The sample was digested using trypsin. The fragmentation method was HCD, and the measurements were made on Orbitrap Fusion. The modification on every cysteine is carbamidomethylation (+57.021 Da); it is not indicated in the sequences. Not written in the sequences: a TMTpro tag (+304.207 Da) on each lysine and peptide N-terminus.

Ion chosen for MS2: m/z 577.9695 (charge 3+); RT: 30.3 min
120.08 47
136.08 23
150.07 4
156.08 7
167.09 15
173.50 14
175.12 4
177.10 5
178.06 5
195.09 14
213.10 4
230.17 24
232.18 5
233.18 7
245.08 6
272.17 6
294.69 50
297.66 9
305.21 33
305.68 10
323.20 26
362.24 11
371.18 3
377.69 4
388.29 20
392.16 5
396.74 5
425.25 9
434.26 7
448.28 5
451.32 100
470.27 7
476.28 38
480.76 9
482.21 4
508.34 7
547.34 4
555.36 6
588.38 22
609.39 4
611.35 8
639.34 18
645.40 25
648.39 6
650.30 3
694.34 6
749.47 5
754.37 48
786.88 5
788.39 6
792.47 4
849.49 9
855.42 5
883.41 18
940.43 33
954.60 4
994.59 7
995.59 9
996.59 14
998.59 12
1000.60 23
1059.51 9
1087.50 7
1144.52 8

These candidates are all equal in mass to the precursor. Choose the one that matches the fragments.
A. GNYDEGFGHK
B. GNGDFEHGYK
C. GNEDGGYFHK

A fits best. Number of matched b and y ions: 17 for A, 3 for B and 6 for C.

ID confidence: near certain
Ion assignments: {"y1": 451.32, "y2++": 294.69, "b4": 754.37, "F immonium": 120.08, "b2": 476.28, "cleaved tag": 305.21, "b6": 940.43, "y3++": 323.20, "y3": 645.40, "Y immonium": 136.08, "y2": 588.38, "b5": 883.41, "b3": 639.34, "internal GH-CO": 167.09, "internal GH": 195.09, "b1": 362.24, "y5++": 425.25, "y5": 849.49, "a7": 1059.51, "y6-H2O++": 480.76, "a3": 611.35, "b8": 1144.52, "b7": 1087.50, "internal DE": 245.08, "a2": 448.28, "a5": 855.42, "y4++": 396.74, "y4": 792.47}